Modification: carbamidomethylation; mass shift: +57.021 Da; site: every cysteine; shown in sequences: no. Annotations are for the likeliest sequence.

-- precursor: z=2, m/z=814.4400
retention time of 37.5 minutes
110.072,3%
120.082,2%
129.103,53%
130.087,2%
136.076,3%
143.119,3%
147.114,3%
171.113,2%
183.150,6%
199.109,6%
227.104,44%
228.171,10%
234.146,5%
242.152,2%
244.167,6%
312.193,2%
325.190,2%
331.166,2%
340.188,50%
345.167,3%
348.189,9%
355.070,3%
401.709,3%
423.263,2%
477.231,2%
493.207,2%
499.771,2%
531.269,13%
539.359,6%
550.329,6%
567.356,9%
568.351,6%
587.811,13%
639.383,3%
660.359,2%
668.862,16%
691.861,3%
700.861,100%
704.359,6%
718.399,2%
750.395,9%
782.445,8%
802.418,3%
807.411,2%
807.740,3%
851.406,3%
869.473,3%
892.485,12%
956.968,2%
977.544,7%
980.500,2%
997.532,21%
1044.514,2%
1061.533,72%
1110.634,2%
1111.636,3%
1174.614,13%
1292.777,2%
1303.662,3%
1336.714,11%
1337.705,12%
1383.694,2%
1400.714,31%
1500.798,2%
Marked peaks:
ion	m/z
y(1) +K	147.11
y(2) +S	234.15
y(3) +N	348.19
y(4) +E	477.23
y(6) +NL	704.36
y(9) +PLM[+15.9949]	1061.53
y(9) 2+	531.27
y(10) +L	1174.61
y(10) 2+	587.81
y(11) +E	1303.66
y(12) +P	1400.71
y(12) 2+	700.86
y(13) 2+ +V	750.40
b(2) +KV	228.17
b(5) +PEL	567.36
y(1)-H2O	129.10
y(1)-NH3	130.09
y(3)-NH3	331.17
y(9)-CH4SO	997.53
y(9)-NH3	1044.51
y(12)-CH4SO	1336.71
y(12)-NH3	1383.69
y(12)-CH4SO 2+	668.86
y(12)-H2O 2+	691.86
y(13)-CH4SO 2+	718.40
b(5)-NH3	550.33
a(5)	539.36
precursor-CH4SO 2+	782.45
int. PE-CO	199.11
int. PE	227.10
int. PEL	340.19
Match: KVPELPLM[+15.9949]NLENSK (confidence 99%)
Modified residues: oxidation on M8
Theoretical neutral mass: 1626.8651 Da
Precursor mass error: +0.2 ppm
Bond coverage: 10 of 13
Protein match: Little elongation complex subunit 2 (ICE2, Q659A1)
Position in protein: 662-675
Measured neutral mass: 1626.865 Da
Order taken from the database: P6-M8, N9-L10

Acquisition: Taxon: Homo sapiens. The sample was digested using trypsin. Fragmentation mode: HCD.